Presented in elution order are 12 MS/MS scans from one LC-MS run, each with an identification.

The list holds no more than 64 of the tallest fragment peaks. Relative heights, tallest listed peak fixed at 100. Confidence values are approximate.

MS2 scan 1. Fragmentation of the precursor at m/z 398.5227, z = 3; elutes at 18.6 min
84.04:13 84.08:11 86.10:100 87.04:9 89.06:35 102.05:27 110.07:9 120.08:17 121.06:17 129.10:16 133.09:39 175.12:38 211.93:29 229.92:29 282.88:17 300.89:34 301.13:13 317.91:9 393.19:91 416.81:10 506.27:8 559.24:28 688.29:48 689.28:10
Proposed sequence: DRETGEISMR [90%]
Precursor neutral mass: 1192.546 Da
Peak labels: 84.04 = immonium E-H2O, 86.10 = immonium L/I, 102.05 = immonium E, 175.12 = y1, 393.19 = y3, 506.27 = y4, 559.24 = b5, 688.29 = b6

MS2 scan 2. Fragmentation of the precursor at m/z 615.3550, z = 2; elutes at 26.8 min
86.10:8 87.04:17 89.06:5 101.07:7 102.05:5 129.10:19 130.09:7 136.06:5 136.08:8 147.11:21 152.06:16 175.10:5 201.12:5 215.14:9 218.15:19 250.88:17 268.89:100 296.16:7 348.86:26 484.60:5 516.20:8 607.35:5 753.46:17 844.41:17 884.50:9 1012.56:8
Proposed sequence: LRQELLMQAK [90%]
Organism: Saccharomyces cerevisiae; Precursor neutral mass: 1228.695 Da
Peak labels: 86.10 = immonium L/I, 101.07 = immonium Q, 102.05 = immonium E, 129.10 = y1-H2O, 130.09 = y1-NH3, 147.11 = y1, 201.12 = y2-NH3, 218.15 = y2, 753.46 = b6, 884.50 = b7, 1012.56 = b8

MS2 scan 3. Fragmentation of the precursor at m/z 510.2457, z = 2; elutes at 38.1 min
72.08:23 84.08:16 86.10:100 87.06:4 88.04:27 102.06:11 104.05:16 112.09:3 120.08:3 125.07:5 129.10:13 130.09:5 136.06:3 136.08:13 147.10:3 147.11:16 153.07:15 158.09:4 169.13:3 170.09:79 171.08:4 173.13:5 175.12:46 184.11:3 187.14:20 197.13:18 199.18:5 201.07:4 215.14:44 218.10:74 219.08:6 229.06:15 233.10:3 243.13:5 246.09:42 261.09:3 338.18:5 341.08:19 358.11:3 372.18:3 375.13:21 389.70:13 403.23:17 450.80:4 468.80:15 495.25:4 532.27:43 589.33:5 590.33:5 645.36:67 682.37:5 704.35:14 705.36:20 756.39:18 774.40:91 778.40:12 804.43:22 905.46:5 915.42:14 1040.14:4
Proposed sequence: NMEIELDR [99%]
Organism: Saccharomyces cerevisiae; Precursor neutral mass: 1018.477 Da
Peak labels: 86.10 = immonium L/I, 87.06 = a1, 88.04 = immonium D, 102.06 = immonium E, 104.05 = immonium M, 112.09 = immonium R-NH3, 158.09 = y1-NH3, 175.12 = y1, 215.14 = EI-CO internal, 218.10 = a2, 229.06 = b2-NH3, 233.10 = ME-CO internal, 243.13 = EI internal, 246.09 = b2, 261.09 = ME internal, 358.11 = b3-NH3, 372.18 = EIE internal, 375.13 = b3, 403.23 = y3, 532.27 = y4, 645.36 = y5, 756.39 = y6-H2O, 774.40 = y6

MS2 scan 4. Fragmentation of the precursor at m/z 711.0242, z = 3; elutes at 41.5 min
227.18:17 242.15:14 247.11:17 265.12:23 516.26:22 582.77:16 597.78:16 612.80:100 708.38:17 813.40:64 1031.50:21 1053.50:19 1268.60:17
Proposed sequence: YTIQPLFSQGSNSPNNVHK [90%]
Organism: Saccharomyces cerevisiae; Precursor neutral mass: 2130.051 Da
Peak labels: 242.15 = IQ internal, 247.11 = b2-H2O, 265.12 = b2, 582.77 = y11-NH3++, 708.38 = y6, 813.40 = y15++, 1053.50 = y10, 1268.60 = y12

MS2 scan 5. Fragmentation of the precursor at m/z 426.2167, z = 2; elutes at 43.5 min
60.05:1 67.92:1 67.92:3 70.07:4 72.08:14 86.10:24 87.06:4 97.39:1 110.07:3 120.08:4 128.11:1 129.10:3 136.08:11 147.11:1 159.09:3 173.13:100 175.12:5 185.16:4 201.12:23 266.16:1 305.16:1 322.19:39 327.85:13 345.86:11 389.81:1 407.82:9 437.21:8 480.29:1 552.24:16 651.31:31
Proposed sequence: SLVDDFR [99%]
Organism: Saccharomyces cerevisiae; Precursor neutral mass: 850.419 Da
Peak labels: 60.05 = a1, 72.08 = immonium V, 86.10 = immonium L/I, 120.08 = immonium F, 173.13 = a2, 175.12 = y1, 201.12 = b2, 305.16 = y2-NH3, 322.19 = y2, 437.21 = y3, 552.24 = y4, 651.31 = y5

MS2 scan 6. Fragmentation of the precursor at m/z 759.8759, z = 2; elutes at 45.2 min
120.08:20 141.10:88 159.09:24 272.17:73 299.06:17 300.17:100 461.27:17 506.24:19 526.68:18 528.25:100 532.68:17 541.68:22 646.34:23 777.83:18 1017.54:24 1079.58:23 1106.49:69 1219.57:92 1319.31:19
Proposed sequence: IWLDSEEGQNSIK [90%]
Organism: Saccharomyces cerevisiae; Precursor neutral mass: 1517.737 Da
Peak labels: 159.09 = immonium W, 272.17 = a2, 300.17 = b2, 461.27 = y4, 646.34 = y6, 1106.49 = y10, 1219.57 = y11

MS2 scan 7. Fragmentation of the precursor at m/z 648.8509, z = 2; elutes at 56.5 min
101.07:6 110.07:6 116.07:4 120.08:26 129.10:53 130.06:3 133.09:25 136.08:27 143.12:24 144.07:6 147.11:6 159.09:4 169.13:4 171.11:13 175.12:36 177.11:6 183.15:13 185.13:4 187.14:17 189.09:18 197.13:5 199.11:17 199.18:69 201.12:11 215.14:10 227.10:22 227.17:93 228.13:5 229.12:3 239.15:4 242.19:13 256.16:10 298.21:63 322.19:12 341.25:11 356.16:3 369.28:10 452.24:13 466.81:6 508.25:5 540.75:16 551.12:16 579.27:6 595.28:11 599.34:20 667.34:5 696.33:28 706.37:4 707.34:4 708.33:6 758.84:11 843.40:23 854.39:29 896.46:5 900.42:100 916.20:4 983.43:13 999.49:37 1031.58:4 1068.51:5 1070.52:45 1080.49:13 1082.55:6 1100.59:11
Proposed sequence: LLAVGFTSGEFR [99%]
Organism: Saccharomyces cerevisiae; Precursor neutral mass: 1295.687 Da
Peak labels: 120.08 = immonium F, 143.12 = AV-CO internal, 171.11 = AV internal, 175.12 = y1, 185.13 = LA internal, 189.09 = TS internal, 199.18 = a2, 227.17 = b2, 228.13 = AVG internal, 298.21 = b3, 322.19 = y2, 508.25 = y4, 595.28 = y5, 696.33 = y6, 843.40 = y7, 900.42 = y8, 999.49 = y9, 1070.52 = y10

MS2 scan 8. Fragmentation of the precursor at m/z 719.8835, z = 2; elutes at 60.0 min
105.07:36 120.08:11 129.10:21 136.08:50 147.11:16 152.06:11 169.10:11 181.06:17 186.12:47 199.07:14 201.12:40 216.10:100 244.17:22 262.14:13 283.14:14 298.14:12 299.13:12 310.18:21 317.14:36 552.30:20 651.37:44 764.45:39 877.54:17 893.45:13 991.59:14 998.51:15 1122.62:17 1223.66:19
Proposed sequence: SQTMNLIVEIYK [99%]
Organism: Saccharomyces cerevisiae; Precursor neutral mass: 1437.752 Da
Peak labels: 129.10 = y1-H2O, 136.08 = immonium Y, 147.11 = y1, 199.07 = b2-NH3, 216.10 = b2, 299.13 = b3-H2O, 310.18 = y2, 317.14 = b3, 552.30 = y4, 651.37 = y5, 764.45 = y6, 877.54 = y7, 991.59 = y8, 998.51 = b9-H2O, 1122.62 = y9, 1223.66 = y10

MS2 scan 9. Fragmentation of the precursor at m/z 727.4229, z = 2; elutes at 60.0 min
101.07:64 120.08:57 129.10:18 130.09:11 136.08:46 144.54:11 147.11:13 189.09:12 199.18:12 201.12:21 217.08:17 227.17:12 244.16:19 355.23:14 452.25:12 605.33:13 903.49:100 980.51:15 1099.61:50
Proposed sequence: LLQPVPPFSLAGSK [90%]
Organism: Saccharomyces cerevisiae; Precursor neutral mass: 1452.831 Da
Peak labels: 101.07 = immonium Q, 120.08 = immonium F, 129.10 = y1-H2O, 130.09 = y1-NH3, 147.11 = y1, 199.18 = a2, 201.12 = SL internal, 227.17 = b2, 355.23 = b3, 452.25 = y9++, 605.33 = y12-H2O++, 903.49 = y9, 1099.61 = y11

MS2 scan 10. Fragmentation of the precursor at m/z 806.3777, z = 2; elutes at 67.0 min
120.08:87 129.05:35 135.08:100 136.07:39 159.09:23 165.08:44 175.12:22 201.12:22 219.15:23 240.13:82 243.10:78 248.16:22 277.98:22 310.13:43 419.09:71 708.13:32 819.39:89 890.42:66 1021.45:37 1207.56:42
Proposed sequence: GTVFWMAPEMVDTK [90%]
Organism: Saccharomyces cerevisiae; Precursor neutral mass: 1610.741 Da
Peak labels: 120.08 = immonium F, 159.09 = immonium W, 201.12 = TV internal, 240.13 = b3-H2O, 248.16 = y2, 819.39 = y7, 890.42 = b8, 1021.45 = y9, 1207.56 = y10

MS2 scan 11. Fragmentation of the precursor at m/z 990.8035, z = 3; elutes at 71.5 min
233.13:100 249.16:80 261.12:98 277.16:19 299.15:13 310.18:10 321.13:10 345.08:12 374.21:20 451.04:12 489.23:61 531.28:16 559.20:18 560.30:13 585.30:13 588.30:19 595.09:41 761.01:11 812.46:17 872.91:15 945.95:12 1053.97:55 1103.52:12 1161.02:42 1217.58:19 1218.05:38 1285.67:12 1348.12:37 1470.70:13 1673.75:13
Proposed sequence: YLPYIDVSEFASDEGDEEVKVQFYK [90%]
Organism: Saccharomyces cerevisiae; Precursor neutral mass: 2969.389 Da
Peak labels: 249.16 = a2, 277.16 = b2, 310.18 = y2, 374.21 = b3, 489.23 = PYID internal, 585.30 = y4, 588.30 = PYIDV internal, 812.46 = y6, 945.95 = y16++, 1053.97 = y18++, 1103.52 = y19++, 1161.02 = y20++, 1217.58 = y21++, 1470.70 = y12

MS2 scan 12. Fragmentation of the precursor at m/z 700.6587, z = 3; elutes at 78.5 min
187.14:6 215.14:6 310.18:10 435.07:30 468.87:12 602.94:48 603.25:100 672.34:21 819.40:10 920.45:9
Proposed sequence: LTMDNDIFTETFFNTYK [90%]
Organism: Saccharomyces cerevisiae; Precursor neutral mass: 2098.954 Da
Peak labels: 187.14 = a2, 215.14 = b2, 310.18 = y2, 672.34 = y5, 819.40 = y6, 920.45 = y7

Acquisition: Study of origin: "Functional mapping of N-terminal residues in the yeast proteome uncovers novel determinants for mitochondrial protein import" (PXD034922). The sample was obtained from Saccharomyces cerevisiae. The study tests whether N-terminal acetyltransferases NatA, NatB and NatC bind translating ribosomes that make specific sets of proteins, especially mitochondrial precursors for NatC. Protein A-tagged catalytic subunits (Ard1p, Nat3p, Mak3p) were immunoprecipitated by selective translating ribosome affinity purification, with an untagged strain as control. Co-purified proteins were identified by label-free LC-MS/MS in two independent experiments. IgG affinity purification of protein A-tagged NAT subunits with ribosomes; overnight trypsin digestion; nanoLC C18 50 cm column, 98 min gradient; Q Exactive Plus, positive mode, Top20 data-dependent HCD. Sample conditions: strain: BY4741; material: cells; genotype: ARD1-protein A tagged; treatment: bait Ard1p (NatA); extract: IgG affinity purification of translating ribosomes (sel-TRAP). Digestion of the proteins employed trypsin. The spectra were recorded with HCD fragmentation.